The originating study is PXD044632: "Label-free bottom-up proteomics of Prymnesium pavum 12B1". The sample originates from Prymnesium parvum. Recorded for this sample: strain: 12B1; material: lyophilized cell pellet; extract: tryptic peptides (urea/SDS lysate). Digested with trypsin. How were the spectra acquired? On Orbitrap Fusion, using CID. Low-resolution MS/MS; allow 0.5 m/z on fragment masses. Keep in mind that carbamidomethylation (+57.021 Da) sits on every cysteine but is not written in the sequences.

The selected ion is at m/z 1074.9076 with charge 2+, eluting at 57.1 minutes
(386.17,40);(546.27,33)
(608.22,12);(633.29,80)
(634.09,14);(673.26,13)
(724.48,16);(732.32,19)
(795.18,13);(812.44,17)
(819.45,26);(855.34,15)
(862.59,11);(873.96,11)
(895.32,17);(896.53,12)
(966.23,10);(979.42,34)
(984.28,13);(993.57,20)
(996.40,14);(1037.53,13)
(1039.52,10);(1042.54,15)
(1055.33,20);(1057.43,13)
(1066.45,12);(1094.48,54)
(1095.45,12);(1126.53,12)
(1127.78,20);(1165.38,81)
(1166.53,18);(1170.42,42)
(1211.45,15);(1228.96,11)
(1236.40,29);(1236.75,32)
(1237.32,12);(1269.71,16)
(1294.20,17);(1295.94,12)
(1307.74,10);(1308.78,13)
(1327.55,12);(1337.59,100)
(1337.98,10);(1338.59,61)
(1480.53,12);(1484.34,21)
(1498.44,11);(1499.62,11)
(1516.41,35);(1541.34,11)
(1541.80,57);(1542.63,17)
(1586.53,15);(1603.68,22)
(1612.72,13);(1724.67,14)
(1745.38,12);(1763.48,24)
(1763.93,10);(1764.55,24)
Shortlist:
#1 CSCEAGFTAADCSVSCPNR (confident)
Modifications: only the fixed ones
Error: -5.7 ppm
Cleavages seen: 12 of 18
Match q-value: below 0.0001
Protein: EGF-like domain-containing protein (AB1Y20_006974, A0AB34IZL3)
Protein positions: 697-715
Organism: Prymnesium parvum
Neutral mass: 2147.801 Da
Residues the ladder does not order: C1-E4, G6-F7, P17-R19
Matched peaks:
(386.17,40) y3;(546.27,33) y4
(608.22,12) b5;(633.29,80) y5
(634.09,14) ?;(673.26,13) ?
(724.48,16) ?;(732.32,19) y6
(795.18,13) ?;(812.44,17) b7
(819.45,26) y7;(855.34,15) ?
(862.59,11) ?;(873.96,11) ?
(895.32,17) b8-H2O;(896.53,12) ?
(966.23,10) b9-H2O;(979.42,34) y8
(984.28,13) b9;(993.57,20) ?
(996.40,14) ?;(1037.53,13) b10-H2O
(1039.52,10) ?;(1042.54,15) ?
(1055.33,20) b10;(1057.43,13) ?
(1066.45,12) ?;(1094.48,54) y9
(1095.45,12) y9 isotope;(1126.53,12) ?
(1127.78,20) ?;(1165.38,81) y10
(1166.53,18) y10 isotope;(1170.42,42) b11
(1211.45,15) ?;(1228.96,11) ?
(1236.40,29) ?;(1236.75,32) y11
(1237.32,12) ?;(1269.71,16) ?
(1294.20,17) ?;(1295.94,12) ?
(1307.74,10) ?;(1308.78,13) ?
(1327.55,12) ?;(1337.59,100) y12
(1337.98,10) ?;(1338.59,61) ?
(1480.53,12) ?;(1484.34,21) ?
(1498.44,11) b14-H2O;(1499.62,11) ?
(1516.41,35) b14;(1541.34,11) ?
(1541.80,57) y14;(1542.63,17) y14 isotope
(1586.53,15) ?;(1603.68,22) b15
(1612.72,13) y15;(1724.67,14) y16-NH3
(1745.38,12) ?;(1763.48,24) b16
(1763.93,10) ?;(1764.55,24) ?